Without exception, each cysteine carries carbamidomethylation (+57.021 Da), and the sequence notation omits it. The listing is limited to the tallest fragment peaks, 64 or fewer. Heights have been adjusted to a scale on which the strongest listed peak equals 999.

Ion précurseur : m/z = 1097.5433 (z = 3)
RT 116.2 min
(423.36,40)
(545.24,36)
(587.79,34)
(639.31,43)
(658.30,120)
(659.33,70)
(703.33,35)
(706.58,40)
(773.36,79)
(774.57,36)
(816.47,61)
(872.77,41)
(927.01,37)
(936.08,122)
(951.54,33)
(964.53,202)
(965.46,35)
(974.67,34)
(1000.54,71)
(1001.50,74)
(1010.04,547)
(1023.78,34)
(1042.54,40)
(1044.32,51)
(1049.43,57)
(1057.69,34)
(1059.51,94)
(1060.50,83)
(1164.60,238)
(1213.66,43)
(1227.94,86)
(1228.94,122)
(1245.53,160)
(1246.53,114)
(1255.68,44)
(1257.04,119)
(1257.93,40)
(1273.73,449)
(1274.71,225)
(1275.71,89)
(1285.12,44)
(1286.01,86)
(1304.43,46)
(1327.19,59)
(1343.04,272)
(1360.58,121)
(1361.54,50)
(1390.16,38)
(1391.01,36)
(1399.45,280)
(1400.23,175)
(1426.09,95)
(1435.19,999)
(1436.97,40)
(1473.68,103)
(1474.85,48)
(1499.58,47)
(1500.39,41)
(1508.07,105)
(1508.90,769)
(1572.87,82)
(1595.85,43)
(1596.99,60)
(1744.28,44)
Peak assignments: y(13) = 1245.53; y(14) = 1360.58; y(15) = 1473.68; y(24) 2+ = 1213.66; b(9) = 964.53; b(11) 2+ = 587.79; b(12) = 1273.73; b(19) 2+ = 1023.78; b(24) 2+ = 1227.94; b(25) 2+ = 1257.04; b(26) 2+ = 1285.12; b(27) 2+ = 1343.04; b(28) 2+ = 1399.45; b(29) 2+ = 1435.19; b(30) 2+ = 1508.07; b(12)-H2O = 1255.68; b(28)-H2O 2+ = 1390.16; b(29)-H2O 2+ or b(29)-NH3 2+ = 1426.09; b(9) isotope = 965.46; y(13) isotope = 1246.53; b(12) isotope = 1274.71; y(14) isotope = 1361.54; y(15) isotope = 1474.85
Peptide call: NFGTKGPYVLPVPSFNVLN(+0.98)GGSHAGGDLAFQE
Estimated confidence: 95%
Calculated monoisotopic mass: 3289.6044 Da
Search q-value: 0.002
Protein: Enolase 1-1 (eno101, P40370)
Location: 137-168
Observed mass: 3289.608 Da

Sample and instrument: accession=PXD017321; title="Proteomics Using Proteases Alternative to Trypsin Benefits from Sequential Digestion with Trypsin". Organism: Schizosaccharomyces pombe OY26. The study compares proteases alternative to trypsin (elastase, AspN, GluC, chymotrypsin, proteinase K), alone or in sequential digestion with trypsin, for protein identification and sequence coverage in fission yeast whole cell lysates. The runs deposited here are replicate digests of one lysate with AspN or GluC. Conditions of this sample: strain: oy26; material: whole cell lysate; extract: in-gel digest with GluC. The digesting enzyme was Glu-C. Fragmentation was carried out by CID, with LTQ Orbitrap Elite as the instrument. The fragment scans are low resolution (about ±0.5 m/z).